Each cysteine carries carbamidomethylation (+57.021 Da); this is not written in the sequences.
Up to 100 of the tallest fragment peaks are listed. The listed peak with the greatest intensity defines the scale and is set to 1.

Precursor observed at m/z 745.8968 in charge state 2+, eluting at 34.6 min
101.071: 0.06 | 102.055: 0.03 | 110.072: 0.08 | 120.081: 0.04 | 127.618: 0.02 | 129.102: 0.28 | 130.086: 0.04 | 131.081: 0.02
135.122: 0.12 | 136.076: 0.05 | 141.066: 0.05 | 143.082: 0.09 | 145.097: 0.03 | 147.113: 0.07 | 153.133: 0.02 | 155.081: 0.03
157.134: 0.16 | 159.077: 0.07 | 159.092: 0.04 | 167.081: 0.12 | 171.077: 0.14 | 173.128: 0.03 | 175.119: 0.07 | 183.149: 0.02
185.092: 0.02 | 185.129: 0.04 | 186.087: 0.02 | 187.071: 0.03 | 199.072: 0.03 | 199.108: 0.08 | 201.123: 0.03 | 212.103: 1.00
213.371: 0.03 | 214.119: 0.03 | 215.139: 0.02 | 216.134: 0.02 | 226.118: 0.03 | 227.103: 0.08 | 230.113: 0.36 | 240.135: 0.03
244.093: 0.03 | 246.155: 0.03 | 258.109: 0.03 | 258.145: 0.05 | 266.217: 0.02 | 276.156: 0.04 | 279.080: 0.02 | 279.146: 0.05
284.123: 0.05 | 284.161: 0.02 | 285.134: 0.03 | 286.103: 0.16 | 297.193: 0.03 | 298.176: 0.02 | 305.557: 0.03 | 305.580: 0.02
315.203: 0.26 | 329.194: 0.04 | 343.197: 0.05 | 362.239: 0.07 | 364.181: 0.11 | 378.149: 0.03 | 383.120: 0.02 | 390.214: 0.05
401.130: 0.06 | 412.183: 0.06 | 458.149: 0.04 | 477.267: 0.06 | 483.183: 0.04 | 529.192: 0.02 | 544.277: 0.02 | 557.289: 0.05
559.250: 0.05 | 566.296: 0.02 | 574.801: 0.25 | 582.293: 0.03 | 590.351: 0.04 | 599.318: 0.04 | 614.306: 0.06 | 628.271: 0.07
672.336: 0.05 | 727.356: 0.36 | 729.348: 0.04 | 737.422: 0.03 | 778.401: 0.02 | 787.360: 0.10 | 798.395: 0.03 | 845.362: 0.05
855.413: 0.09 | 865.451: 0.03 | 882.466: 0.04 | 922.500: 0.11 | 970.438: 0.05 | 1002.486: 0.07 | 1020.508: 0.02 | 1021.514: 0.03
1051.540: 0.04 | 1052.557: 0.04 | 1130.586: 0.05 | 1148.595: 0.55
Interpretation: ASAIPEGQFIDSKK
Chance of being right: 99%
Formula: C66H107N17O22
Monoisotopic mass: 1489.7777 Da
Cleavages seen: 10 of 13
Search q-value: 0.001
Peptide ends: one end was not made by the enzyme
Order taken from the database: A1-S2, G7-Q8, S12-K13
Annotation: 101.07 (imm Q) | 102.06 (imm E) | 120.08 (imm F) | 129.10 (y1-H2O) | 130.09 (y1-NH3) | 131.08 (a2) | 141.07 (b2-H2O) | 147.11 (y1) | 159.08 (b2) | 212.10 (b3-H2O) | 230.11 (b3) | 284.12 (int(PEG)) | 315.20 (a4) | 343.20 (b4) | 362.24 (y3) | 412.18 (int(PEGQ)) | 477.27 (y4) | 559.25 (int(PEGQF)) | 574.80 (y10++) | 590.35 (y5) | 672.34 (int(PEGQFI)) | 737.42 (y6) | 922.50 (y8) | 1051.54 (y9) | 1130.59 (y10-H2O) | 1148.60 (y10)

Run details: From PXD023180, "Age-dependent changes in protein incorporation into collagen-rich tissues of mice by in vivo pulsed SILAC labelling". The sample was prepared from Mus musculus. Sample conditions: treatment: pulsed SILAC heavy lysine diet. Protein cleavage by trypsin. Fragmentation was done with HCD.